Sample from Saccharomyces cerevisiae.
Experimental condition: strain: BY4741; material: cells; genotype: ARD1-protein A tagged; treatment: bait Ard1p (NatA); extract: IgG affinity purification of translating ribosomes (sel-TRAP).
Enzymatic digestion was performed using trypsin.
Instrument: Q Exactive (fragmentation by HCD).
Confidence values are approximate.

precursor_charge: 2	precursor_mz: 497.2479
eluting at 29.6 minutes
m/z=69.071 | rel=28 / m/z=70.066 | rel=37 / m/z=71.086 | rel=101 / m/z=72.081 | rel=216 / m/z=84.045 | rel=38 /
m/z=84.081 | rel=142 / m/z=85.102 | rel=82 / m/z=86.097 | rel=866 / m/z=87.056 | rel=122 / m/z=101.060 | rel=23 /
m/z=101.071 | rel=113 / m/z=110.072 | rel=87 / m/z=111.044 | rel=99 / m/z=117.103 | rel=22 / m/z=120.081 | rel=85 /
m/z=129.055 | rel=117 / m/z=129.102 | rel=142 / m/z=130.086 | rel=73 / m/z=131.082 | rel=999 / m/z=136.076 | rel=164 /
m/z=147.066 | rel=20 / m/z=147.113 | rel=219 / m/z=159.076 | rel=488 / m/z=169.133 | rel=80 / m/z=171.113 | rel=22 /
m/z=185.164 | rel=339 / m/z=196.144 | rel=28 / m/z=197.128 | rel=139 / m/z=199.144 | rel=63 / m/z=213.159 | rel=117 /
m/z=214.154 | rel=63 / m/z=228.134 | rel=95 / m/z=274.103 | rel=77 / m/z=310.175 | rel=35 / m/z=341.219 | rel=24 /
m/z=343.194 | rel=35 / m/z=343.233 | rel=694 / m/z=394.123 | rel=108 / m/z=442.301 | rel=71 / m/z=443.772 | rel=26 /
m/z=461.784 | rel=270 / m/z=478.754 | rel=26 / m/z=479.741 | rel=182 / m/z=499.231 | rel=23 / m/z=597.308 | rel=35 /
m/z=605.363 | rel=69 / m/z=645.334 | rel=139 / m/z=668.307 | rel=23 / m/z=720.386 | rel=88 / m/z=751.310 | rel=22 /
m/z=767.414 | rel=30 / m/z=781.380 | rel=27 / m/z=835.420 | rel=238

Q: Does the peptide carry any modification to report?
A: No, none.

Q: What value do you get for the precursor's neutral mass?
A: Evaluating 2 × (m/z − 1.00728) gives 992.481 Da.

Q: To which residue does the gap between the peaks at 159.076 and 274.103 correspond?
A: The peaks are 115.027 apart, matching aspartate (D) with residue mass 115.027.

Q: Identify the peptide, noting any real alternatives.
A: SADDYVPVK
Probability correct: 0.99
Next best: none found

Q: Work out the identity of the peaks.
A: [(147.113, "y1"), (343.233, "y3"), (442.301, "y4"), (605.363, "y5"), (720.386, "y6"), (835.420, "y7"), (159.076, "b2"), (274.103, "b3"), (129.102, "y1-H2O"), (130.086, "y1-NH3"), (131.082, "a2"), (169.133, "int VP-CO"), (197.128, "int VP"), (394.123, "int DDY"), (70.066, "imm(P)"), (72.081, "imm(V)"), (84.081, "imm(K-NH3)"), (136.076, "imm(Y)")]

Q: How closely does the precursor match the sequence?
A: Computed m/z 497.2480, giving -0.2 ppm error.

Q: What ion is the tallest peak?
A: The peak at m/z 131.082 comes from a2, that is, the first 2 residues (SA), charge 1+, minus CO.

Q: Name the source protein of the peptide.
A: Protein SOF1 (SOF1, P33750), residues 9 to 17.